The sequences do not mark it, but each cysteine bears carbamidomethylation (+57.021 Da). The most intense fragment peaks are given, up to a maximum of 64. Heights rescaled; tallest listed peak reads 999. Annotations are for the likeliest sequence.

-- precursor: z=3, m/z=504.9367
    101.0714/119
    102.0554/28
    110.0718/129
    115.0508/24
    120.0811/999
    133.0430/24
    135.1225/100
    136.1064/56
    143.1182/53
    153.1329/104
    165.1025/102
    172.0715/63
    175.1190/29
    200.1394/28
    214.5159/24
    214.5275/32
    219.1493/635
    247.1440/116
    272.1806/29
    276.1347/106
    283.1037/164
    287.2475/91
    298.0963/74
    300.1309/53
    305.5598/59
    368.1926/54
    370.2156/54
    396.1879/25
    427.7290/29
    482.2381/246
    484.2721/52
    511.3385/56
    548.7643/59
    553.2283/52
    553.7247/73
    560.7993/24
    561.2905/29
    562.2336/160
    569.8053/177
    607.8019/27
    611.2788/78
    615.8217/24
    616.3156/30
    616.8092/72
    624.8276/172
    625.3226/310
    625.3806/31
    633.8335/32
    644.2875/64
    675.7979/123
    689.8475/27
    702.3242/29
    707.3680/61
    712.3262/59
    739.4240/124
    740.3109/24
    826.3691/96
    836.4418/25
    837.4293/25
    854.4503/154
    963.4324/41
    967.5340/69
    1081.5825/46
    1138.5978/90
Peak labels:
- 153.13: y1
- 287.25: y2
- 511.34: y4
- 625.38: y5
- 739.42: y6
- 370.22: y6++
- 854.45: y7
- 427.73: y7++
- 967.53: y8
- 484.27: y8++
- 1081.58: y9
- 1138.60: y10
- 569.81: y10++
- 633.83: y11++
- 707.37: y12++
- 247.14: b2
- 135.12: y1-H2O
- 136.11: y1-NH3
- 836.44: y7-H2O
- 837.43: y7-NH3
- 560.80: y10-H2O++
- 561.29: y10-NH3++
- 624.83: y11-H2O++
- 625.32: y11-NH3++
- 219.15: a2
- 172.07: GN internal
- 272.18: HK[+6.0201] internal
- 276.13: FQ internal
- 300.13: QGN internal
- 101.07: imm. Q
- 110.07: imm. H
- 120.08: imm. F
Candidates, best first:
1. VFQGNLDNNSHK[+6.0201]K[+6.0201] (secure, 99%)
From protein: Lactadherin (Mfge8, P21956)
Location: 419-431
Organism: Mus musculus
Measured neutral mass: 1511.788 Da
Order not shown by the fragments: S10-H11

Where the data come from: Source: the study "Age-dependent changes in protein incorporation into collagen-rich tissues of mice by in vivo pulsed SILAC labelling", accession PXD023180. Taxon: Mus musculus. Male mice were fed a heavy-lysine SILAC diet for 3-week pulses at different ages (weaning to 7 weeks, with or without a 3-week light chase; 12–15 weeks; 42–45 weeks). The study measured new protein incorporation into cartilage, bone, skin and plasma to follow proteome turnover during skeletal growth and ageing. Sample details: treatment: pulsed SILAC heavy lysine diet. The digestion used trypsin. Fragmentation type: HCD.